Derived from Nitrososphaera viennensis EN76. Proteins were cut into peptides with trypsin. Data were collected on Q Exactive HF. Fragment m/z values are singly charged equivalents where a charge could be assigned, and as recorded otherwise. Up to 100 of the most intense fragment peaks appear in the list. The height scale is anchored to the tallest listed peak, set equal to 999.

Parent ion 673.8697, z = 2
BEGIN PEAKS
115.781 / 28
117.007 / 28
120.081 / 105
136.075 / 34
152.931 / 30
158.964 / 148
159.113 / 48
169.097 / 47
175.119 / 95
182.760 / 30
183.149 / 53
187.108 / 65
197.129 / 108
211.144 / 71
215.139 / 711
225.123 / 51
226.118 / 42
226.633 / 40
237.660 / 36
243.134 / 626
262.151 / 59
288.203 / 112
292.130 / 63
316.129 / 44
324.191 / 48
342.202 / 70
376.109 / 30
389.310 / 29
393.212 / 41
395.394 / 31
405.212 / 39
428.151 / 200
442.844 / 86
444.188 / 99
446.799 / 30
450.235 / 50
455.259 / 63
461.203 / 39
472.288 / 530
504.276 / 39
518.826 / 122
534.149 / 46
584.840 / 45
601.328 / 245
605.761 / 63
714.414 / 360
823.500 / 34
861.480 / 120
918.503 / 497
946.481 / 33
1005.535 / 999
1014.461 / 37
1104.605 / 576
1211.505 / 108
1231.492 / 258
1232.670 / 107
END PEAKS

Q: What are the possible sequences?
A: EIVSGFLEPLSR
Probability: 0.99

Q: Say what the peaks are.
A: 175.119 = y1 +R; 262.151 = y2 +S; 472.288 = y4 +PL; 601.328 = y5 +E; 714.414 = y6 +L; 861.480 = y7 +F; 918.503 = y8 +G; 1005.535 = y9 +S; 1104.605 = y10 +V; 243.134 = b2 +EI; 342.202 = b3 +V; 455.259 = y4-NH3; 225.123 = b2-H2O; 324.191 = b3-H2O; 215.139 = a2; 159.113 = VS-CO internal; 169.097 = VS-H2O internal; 183.149 = PL-CO internal; 187.108 = VS internal; 211.144 = PL internal; 292.130 = SGF internal; 405.212 = SGFL internal; 120.081 = imm. F

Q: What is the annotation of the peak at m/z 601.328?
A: mz=601.328; ion=y5; description=the last 5 residues (EPLSR), charge 1+